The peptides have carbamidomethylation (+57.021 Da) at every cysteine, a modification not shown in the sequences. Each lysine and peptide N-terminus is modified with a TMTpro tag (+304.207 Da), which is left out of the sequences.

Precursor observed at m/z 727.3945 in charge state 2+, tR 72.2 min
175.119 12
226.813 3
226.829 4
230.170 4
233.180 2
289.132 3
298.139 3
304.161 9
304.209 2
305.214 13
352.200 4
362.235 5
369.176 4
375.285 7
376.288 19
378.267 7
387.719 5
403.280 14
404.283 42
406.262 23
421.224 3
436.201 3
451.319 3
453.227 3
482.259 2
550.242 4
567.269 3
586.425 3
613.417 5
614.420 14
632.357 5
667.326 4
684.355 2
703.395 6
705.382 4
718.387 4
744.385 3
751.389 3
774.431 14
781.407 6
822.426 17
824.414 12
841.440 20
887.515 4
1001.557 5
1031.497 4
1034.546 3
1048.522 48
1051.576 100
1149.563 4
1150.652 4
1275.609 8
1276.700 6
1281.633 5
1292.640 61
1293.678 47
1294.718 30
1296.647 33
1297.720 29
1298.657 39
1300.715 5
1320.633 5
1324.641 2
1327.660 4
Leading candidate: TPEAALNFMR
Certainty: near certain
Modifications: only the fixed ones
Error: +1.7 ppm
Intensity explained: 25%
Backbone bonds with an ion: 7 of 9
Neutral mass: 1452.774 Da
Peak identities: y1 +R (175.119), y3 +FM (453.227), y4 +N (567.269), y6 +AL (751.389), y7 +A (822.426), y9 +PE (1048.522), b1 +T (406.262), b3 +PE (632.357), b4 +A (703.395), b5 +A (774.431), b6 +L (887.515), b7 +N (1001.557), y2-NH3 (289.132), y3-NH3 (436.201), y4-NH3 (550.242), y9-NH3 (1031.497), a1 (378.267), prec-H2O^2+ (718.387), PEA internal (298.139), PEAA internal (369.176), PEAAL internal (482.259), tag ion (305.214)
Looks chimeric with: VPLPPLTEER, charge 2, m/z 727.93; its peaks: y2 (304.161), b3 (614.420), y6 (744.385), y7 (841.440), y9 (1051.576)

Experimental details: The proteins were cleaved with trypsin. Measurements were performed with Orbitrap Fusion Lumos as the instrument.